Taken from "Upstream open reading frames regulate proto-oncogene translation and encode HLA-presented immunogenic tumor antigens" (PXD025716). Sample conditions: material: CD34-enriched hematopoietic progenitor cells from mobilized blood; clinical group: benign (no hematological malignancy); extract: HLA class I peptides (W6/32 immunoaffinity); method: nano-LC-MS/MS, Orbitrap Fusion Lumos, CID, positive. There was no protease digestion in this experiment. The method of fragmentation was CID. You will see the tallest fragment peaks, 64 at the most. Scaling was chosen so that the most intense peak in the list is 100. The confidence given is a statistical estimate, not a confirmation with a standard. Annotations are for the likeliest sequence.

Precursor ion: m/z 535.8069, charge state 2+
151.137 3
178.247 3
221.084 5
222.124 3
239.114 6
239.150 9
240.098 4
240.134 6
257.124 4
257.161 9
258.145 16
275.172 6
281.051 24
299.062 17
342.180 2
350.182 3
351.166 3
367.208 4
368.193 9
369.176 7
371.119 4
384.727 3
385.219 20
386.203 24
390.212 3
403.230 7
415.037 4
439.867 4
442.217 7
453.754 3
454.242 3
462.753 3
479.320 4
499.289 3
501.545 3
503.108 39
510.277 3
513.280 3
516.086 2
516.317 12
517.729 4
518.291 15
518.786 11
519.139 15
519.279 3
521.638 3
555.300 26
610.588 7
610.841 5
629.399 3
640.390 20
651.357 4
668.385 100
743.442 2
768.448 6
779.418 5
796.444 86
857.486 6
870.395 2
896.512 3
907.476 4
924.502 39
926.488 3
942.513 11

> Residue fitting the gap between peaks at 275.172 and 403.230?
The gap amounts to 128.058; the matching residue is glutamine (Q) at residue mass 128.059.

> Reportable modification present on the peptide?
No, nothing to report.

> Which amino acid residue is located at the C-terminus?
K = lysine.

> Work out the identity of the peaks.
275.172 = y2 +QK, 403.230 = y3 +Q, 516.317 = y4 +I, 629.399 = y5 +L, 743.442 = y6 +N, 857.486 = y7 +N, 442.217 = b4, 555.300 = b5 +L, 668.385 = b6 +I, 796.444 = b7 +Q, 924.502 = b8 +Q, 462.753 = b8(2+), 257.161 = y2-H2O, 258.145 = y2-NH3, 385.219 = y3-H2O, 386.203 = y3-NH3, 499.289 = y4-NH3, 651.357 = b6-NH3, 779.418 = b7-NH3, 390.212 = b7-NH3(2+), 907.476 = b8-NH3, 453.754 = b8-H2O(2+), 454.242 = b8-NH3(2+), 640.390 = a6, 768.448 = a7, 896.512 = a8, 257.124 = internal QQ, 342.180 = internal NNL

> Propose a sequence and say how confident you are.
  GRNNLIQQK, probability 0.99

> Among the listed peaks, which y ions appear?
y2, y3, y4, y5, y6 and y7.

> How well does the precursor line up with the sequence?
Referenced to the computed m/z of 535.8069, the error is 0.0 ppm.

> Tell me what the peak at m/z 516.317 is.
That's y4 at m/z 516.317, in other words the last 4 residues (IQQK), charge 1+.

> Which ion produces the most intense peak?
The peak at m/z 668.385 belongs to b6, i.e. the first 6 residues (GRNNLI), charge 1+.